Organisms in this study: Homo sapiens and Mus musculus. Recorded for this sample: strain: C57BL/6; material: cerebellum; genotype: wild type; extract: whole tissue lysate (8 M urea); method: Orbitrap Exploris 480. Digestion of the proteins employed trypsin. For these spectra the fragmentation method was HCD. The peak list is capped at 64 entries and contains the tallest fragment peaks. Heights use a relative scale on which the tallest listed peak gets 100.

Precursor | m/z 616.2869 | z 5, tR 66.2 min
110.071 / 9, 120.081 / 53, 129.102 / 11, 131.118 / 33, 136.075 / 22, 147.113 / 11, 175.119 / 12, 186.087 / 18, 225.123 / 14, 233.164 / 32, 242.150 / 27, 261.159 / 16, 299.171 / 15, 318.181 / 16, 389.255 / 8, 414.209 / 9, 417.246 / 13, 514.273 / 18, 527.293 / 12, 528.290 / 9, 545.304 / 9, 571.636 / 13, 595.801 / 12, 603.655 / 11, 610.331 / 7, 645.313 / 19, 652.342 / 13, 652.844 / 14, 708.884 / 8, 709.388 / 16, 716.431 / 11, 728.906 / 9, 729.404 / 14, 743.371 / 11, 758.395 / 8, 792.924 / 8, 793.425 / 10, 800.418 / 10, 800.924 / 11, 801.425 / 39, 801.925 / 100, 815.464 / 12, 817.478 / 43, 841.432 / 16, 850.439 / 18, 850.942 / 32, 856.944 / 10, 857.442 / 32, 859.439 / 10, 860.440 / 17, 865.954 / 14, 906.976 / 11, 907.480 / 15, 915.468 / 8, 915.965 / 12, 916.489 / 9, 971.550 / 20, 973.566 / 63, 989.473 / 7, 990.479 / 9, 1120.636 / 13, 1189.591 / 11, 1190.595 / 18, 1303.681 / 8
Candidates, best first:
- FWEVISDEHGIDPSGNYVGDSDLQLER - weak
Observed mass: 3076.398 Da
What each peak is: 110.071 -> imm H; 120.081 -> imm F; 136.075 -> imm Y; 175.119 -> y1; 417.246 -> y3; 527.293 -> y4-H2O; 545.304 -> y4; 860.440 -> y7
Probable second peptide in the scan: RAGELTEDEVERVITIMQNPR (4+, m/z 614.82): 414.209 -> b4; 514.273 -> y4; 645.313 -> y5; 758.395 -> y6